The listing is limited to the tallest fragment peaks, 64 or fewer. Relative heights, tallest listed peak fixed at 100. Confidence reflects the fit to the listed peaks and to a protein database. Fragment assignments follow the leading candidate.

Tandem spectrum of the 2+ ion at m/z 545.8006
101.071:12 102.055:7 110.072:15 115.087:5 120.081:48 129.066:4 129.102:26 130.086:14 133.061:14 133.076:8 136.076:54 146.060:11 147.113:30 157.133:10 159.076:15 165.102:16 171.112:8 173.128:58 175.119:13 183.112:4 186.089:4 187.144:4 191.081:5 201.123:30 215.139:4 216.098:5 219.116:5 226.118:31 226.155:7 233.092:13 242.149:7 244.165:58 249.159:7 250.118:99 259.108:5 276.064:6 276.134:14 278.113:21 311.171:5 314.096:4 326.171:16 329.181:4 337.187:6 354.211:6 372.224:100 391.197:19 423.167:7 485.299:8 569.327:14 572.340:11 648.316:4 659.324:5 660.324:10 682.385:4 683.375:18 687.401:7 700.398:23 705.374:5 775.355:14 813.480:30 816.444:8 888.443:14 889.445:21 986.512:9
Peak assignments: y1 at 147.11, y3 at 372.22, y5 at 572.34, y6 at 700.40, y7 at 813.48, b2 at 278.11, b3 at 391.20, y1-H2O at 129.10, y1-NH3 at 130.09, y3-H2O at 354.21, y6-H2O at 682.39, y6-NH3 at 683.38, a2 at 250.12, int. SL-CO at 173.13, int. SL-H2O at 183.11, int. SL at 201.12, int. QS at 216.10, int. PQ at 226.12, int. LQ at 242.15, int. LQS-H2O at 311.17, int. LQS at 329.18, Q immonium at 101.07, Y immonium at 136.08
Call: NYLQSLPQK [0.98]
Mods: none
Elemental formula: C49H79N13O15
Calculated monoisotopic mass: 1089.5819 Da
Cleavages seen: 5 of 8
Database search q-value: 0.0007
Protein: Mitogen-activated protein kinase 3 isoform X1 (mapk3, A0AC58IIH5)
Protein positions: 293-301
Neutral mass: 1089.587 Da

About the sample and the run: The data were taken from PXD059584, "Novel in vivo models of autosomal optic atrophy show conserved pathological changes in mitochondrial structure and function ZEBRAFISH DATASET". Taxonomy: Danio rerio. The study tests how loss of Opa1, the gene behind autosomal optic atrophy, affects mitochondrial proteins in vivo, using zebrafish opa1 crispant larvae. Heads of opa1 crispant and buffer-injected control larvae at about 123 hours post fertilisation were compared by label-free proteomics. Recorded for this sample: material: larval heads. Peptides were generated by digestion with trypsin. The spectra were recorded on Q Exactive. Fragments with a clear isotope pattern were recalculated as singly charged ions.